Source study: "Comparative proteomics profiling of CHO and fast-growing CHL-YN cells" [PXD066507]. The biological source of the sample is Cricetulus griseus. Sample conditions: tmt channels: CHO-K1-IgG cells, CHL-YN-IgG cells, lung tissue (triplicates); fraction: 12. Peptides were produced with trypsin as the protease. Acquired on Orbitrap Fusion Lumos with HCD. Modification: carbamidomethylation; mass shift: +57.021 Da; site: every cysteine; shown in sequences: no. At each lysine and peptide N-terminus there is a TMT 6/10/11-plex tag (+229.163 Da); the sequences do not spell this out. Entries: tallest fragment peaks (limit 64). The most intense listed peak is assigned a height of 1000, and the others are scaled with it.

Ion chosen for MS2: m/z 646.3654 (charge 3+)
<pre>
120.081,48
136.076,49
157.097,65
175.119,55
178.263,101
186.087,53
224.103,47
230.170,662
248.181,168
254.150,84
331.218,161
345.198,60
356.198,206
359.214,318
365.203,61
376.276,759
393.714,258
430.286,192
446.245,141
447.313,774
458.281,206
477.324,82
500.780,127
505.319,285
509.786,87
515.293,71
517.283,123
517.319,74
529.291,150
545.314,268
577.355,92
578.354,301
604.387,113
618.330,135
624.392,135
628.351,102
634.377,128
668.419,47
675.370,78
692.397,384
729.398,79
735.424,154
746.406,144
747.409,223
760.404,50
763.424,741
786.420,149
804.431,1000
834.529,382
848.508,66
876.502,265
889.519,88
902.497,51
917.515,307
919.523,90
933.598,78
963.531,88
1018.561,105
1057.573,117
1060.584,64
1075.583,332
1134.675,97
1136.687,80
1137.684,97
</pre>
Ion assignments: int(GV) 157.097; int(AN) 186.087; cleaved tag 230.170; b1 345.198; y1 376.276; y2-NH3 430.286; b2 446.245; y2 447.313; a3 517.319; b3 545.314; y3 578.354; b4-H2O 628.351; y4-NH3 675.370; y4 692.397; b5-H2O 729.398; y5-NH3 746.406; b5 747.409; b6-H2O 786.420; b6 804.431; a7 889.519; y7-NH3 902.497; b7 917.515; y7 919.523; b8 1018.561; b9-H2O 1057.573; b9 1075.583
Hits:
1) DTVTTGLTGVANMAK, probability 99%
Elemental formula: C77[13C]8H147N19[15N]2O27S; Monoisotopic mass: 1936.0705 Da; Error: +2.0 ppm; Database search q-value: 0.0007; Protein: Perilipin-4 (Plin4, A0A3L7HKZ8); Protein's organism: Cricetulus griseus; Measured neutral mass: 1936.074 Da; Residues the ladder does not order: V10-A11
Likely co-fragmented peptide: TVFGELPSGGGTVEK, 3+, precursor 646.03. Ions: y2 505.319; b3 577.355; y3 604.387; b4 634.377; b5 763.424; b6 876.502; y8 963.531; b8 1060.584